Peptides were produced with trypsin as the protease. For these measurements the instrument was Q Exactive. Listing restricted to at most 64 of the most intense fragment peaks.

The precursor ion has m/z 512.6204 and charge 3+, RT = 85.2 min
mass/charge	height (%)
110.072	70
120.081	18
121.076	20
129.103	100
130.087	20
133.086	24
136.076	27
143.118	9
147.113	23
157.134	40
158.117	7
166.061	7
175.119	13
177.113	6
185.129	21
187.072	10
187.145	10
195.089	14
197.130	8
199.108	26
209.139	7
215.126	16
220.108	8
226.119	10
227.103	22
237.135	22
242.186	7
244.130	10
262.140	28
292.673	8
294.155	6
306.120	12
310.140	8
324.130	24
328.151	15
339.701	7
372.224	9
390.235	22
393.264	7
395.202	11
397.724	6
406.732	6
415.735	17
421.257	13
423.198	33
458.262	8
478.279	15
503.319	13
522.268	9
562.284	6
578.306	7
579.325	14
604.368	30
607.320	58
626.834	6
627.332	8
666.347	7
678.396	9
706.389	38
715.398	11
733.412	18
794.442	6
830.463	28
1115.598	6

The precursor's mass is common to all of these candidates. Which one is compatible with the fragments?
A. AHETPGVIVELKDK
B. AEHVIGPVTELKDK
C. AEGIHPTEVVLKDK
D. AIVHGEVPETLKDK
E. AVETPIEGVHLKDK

Answer: D
Matched b and y ions stand at 4 for A, 6 for B, 4 for C, 15 for D and 4 for E.

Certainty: secure, 99%
Assignments: imm(H) (110.072); y(1)-H2O (129.103); y(1)-NH3 (130.087); y(1) (147.113); a(2) (157.134); b(2) (185.129); int GE (187.072); int HG (195.089); int VP (197.130); int PE-CO (199.108); int VH-CO (209.139); int PE (227.103); int VH (237.135); int LK (242.186); y(2)-H2O (244.130); y(2) (262.140); int VHG (294.155); int HGE-H2O (306.120); int PET-H2O (310.140); int HGE (324.130); int PET (328.151); y(3)-H2O (372.224); y(3) (390.235); a(4) (393.264); y(7)-H2O^2 (406.732); y(7)^2 (415.735); b(4) (421.257); int VHGE (423.198); int TLKD (458.262); b(5) (478.279); y(4) (503.319); a(6) (579.325); y(5) (604.368); b(6) (607.320); y(11)^2 (626.834); y(11)^2 iso1 (627.332); a(7) (678.396); b(7) (706.389); y(6)-H2O (715.398); y(6) (733.412); y(7) (830.463); y(10) (1115.598)